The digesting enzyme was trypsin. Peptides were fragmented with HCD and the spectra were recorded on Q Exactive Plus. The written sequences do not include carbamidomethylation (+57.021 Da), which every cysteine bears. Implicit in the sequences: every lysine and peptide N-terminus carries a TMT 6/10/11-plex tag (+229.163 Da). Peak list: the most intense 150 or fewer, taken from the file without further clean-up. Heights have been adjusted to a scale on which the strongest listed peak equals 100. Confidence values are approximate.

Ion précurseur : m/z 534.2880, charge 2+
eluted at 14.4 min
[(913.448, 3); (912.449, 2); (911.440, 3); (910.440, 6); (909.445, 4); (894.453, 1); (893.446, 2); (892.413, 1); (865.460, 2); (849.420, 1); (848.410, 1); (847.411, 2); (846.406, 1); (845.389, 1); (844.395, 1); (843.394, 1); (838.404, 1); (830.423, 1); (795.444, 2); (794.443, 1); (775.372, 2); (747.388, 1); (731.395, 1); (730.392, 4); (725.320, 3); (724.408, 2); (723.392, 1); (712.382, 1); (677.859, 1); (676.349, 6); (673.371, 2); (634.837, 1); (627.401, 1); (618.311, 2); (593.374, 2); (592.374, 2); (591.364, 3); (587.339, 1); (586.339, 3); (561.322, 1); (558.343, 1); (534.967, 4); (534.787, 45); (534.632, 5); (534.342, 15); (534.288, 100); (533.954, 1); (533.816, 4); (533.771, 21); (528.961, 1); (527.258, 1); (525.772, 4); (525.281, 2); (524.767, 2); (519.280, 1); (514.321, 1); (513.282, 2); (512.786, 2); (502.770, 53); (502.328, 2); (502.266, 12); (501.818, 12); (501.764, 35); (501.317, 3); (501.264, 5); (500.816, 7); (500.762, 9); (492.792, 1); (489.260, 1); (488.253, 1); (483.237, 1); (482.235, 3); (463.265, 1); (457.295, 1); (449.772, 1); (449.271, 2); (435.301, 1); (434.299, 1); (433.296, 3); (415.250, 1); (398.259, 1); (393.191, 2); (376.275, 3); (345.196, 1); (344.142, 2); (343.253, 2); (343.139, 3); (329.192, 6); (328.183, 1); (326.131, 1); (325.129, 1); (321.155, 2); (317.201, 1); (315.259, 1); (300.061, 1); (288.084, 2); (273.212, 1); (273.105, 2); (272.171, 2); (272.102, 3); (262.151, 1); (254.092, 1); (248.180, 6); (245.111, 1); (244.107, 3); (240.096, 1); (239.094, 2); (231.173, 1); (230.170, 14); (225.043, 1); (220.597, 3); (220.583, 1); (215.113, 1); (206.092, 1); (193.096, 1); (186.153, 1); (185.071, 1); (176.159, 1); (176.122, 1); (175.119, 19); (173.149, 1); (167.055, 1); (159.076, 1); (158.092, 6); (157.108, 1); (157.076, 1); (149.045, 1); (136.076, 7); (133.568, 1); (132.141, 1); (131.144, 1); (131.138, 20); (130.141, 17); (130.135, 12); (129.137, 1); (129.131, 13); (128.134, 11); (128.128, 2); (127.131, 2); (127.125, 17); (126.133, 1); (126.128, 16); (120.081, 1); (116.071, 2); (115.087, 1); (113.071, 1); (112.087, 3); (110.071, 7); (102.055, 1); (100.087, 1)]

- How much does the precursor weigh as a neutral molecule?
  1066.561 Da, calculated as (m/z − 1.00728) × 2.

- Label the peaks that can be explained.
  y1 +R 175.119
y4 +SGY 482.235
y6 +NE 725.320
b1 +I 343.253
b2 +N 457.295
b3 +E 586.339
b4 +S 673.371
b5 +G 730.392
b6 +Y 893.446
y1-H2O 157.108
y1-NH3 158.092
y2-NH3 321.155
b5-H2O 712.382
a1 315.259
a3 558.343
a6 865.460
prec-H2O^2 525.281
prec-NH3^2 525.772
prec^2 534.288
imm. E 102.055
imm. R-NH3 112.087
imm. Y 136.076
whole tag 230.170
reporter ion 126.128
reporter ion 126.133
reporter ion 127.125
reporter ion 127.131
reporter ion 128.128
reporter ion 128.134
reporter ion 129.131
reporter ion 129.137
reporter ion 130.135
reporter ion 130.141
reporter ion 131.138
reporter ion 131.144
reporter ion+i 132.141
y1+i 176.122
whole tag+i 231.173
y4+i 483.237
prec^2+i 534.787
b3+i 587.339
b5+i 731.395
b6+i 894.453

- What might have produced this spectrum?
  1. INESGYR (firm)